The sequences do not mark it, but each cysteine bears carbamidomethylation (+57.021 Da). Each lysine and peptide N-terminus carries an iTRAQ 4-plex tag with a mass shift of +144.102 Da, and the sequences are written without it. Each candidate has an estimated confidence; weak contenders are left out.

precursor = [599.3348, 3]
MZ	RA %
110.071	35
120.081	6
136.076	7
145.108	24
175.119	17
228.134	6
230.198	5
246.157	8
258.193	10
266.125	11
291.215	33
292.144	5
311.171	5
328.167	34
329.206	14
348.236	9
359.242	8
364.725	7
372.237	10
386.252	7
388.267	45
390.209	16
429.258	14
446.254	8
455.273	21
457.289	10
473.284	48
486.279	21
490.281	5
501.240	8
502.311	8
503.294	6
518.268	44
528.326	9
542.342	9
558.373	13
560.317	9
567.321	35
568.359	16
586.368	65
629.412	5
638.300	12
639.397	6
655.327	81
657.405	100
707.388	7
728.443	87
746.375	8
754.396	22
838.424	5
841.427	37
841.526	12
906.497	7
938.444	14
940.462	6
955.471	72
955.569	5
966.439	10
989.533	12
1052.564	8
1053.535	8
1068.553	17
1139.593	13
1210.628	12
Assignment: LGGTIAAINSVHQNTR (99%)
Modified residues: only the fixed ones | Monoisotopic mass: 1794.9822 Da | Matched intensity: 71% | Backbone bonds with an ion: 13 of 15 | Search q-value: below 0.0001 | Protein's organism: Mus musculus | Neutral mass: 1794.983 Da | Stretches of unproven order: N14-T15
Identified fragments: 657.41: b6 | 728.44: b7 | 655.33: y5 | 955.47: y8 | 586.37: b5 | 473.28: b4 | 518.27: y4 | 841.43: y7 | 110.07: imm H | 328.17: y5^2+ | 145.11: intact tag | 754.40: y6 | 455.27: b4-H2O | 175.12: y1 | 1068.55: y9 | 568.36: b5-H2O | 390.21: y3 | 938.44: y8-NH3 | 558.37: a5 | 1139.59: y10 | 841.53: b8 | 638.30: y5-NH3 | 1210.63: y11 | 266.13: int HQ | 372.24: b3 | 258.19: b1 | 501.24: y4-NH3 | 228.13: int IN | 639.40: b6-H2O | 230.20: a1 | 629.41: a6 | 955.57: b9

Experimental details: Biological source: Mus musculus. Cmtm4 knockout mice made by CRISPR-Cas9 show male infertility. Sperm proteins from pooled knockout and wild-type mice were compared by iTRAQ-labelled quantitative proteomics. Sample conditions: material: sperm; itraq mix: Cmtm4 knockout and wild type. Digest: trypsin. Run on Q Exactive.